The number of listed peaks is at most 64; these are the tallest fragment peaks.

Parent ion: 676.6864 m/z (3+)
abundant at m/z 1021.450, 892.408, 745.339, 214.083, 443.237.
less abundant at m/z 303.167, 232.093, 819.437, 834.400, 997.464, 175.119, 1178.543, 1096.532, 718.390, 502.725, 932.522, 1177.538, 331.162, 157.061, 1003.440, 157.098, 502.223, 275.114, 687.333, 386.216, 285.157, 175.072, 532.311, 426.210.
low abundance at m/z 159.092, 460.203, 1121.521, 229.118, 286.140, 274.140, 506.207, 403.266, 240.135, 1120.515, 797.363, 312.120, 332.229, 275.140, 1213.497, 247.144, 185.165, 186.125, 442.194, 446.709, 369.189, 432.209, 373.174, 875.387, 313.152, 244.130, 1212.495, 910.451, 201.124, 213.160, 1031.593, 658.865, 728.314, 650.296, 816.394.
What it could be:
1. KAQTEEFYVITWEAK[+57.0215]K, 0.70
2. KAQTEEFYVITWEAKK[+57.0215], 0.05
The doubt is over which residue is modified.
Observed mass: 2027.037 Da
Assigned peaks for the leading candidate:
159.092 imm(W)
332.229 y_2
403.266 y_3
532.311 y_4
687.333 b_6
718.390 y_5
816.394 b_7-H2O
819.437 y_6
834.400 b_7
932.522 y_7
997.464 b_8
1031.593 y_8
1096.532 b_9

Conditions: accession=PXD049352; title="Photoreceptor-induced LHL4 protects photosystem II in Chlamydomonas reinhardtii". Material from Chlamydomonas reinhardtii was analysed. Proteins were digested with trypsin. The instrument in this experiment was Orbitrap Exploris 480.